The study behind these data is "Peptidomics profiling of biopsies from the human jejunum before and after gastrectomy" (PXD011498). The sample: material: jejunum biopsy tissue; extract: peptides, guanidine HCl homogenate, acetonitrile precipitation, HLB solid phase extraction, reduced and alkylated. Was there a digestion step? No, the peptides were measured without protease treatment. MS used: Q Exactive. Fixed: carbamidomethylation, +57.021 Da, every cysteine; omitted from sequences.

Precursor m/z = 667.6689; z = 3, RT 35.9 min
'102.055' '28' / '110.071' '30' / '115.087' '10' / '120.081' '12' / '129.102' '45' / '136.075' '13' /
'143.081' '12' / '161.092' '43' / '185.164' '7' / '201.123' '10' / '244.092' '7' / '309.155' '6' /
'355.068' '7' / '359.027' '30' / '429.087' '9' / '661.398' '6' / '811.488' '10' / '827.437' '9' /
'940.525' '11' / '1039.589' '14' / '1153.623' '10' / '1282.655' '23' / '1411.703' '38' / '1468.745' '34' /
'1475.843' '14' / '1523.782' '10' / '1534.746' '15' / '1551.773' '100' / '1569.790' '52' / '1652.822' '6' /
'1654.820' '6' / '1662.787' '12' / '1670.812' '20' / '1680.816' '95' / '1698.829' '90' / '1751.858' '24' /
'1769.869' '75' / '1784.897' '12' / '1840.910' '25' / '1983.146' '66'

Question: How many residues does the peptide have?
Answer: 19 amino acid residues.

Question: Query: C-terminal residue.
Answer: A (alanine).

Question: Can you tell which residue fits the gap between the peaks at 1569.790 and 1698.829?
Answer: Observed difference: 129.039. Matching residue: glutamate (E). Residue mass: 129.043.

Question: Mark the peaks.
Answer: {"y2+": 161.092, "b7+": 811.488, "b8+": 940.525, "b9+": 1039.589, "b10+": 1153.623, "b12+": 1411.703, "b13+": 1468.745, "b14+": 1569.790, "b15+": 1698.829, "b16+": 1769.869, "b17+": 1840.910, "y2-H2O+": 143.081, "b14-H2O+": 1551.773, "b15-H2O+": 1680.816, "b16-H2O+": 1751.858, "a2+": 185.164, "internal-NE": 244.092, "imm. E": 102.055, "imm. H": 110.071, "imm. F": 120.081}

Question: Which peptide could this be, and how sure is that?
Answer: IVHKSFVEVNEEGTEAAAA
Est. probability: 99%

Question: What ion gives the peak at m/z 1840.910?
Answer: m/z 1840.910 = b17+; the first 17 residues (IVHKSFVEVNEEGTEAA), charge 1+.

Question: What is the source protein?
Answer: Leukocyte elastase inhibitor (SERPINB1, P30740), residues 318 to 336.